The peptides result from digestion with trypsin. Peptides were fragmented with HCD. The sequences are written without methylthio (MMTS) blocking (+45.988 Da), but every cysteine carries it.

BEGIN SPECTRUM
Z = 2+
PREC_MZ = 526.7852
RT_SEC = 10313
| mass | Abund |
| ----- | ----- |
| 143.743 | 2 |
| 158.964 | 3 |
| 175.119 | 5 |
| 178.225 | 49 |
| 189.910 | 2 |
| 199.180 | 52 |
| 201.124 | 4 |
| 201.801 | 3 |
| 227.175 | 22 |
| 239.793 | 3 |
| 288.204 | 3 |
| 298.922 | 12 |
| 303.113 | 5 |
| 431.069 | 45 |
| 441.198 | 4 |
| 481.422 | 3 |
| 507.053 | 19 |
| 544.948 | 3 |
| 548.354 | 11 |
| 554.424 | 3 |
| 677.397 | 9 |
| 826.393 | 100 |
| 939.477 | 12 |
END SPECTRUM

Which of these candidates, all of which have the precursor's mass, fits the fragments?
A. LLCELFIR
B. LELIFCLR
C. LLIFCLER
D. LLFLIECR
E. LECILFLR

Choice A (LLCELFIR). Ion matches (b and y): 7 for A, 3 for B, 4 for C, 4 for D and 4 for E.

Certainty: near certain
Peak identities: 175.12 y1, 288.20 y2, 548.35 y4, 677.40 y5, 826.39 y6, 939.48 y7, 227.18 b2, 199.18 a2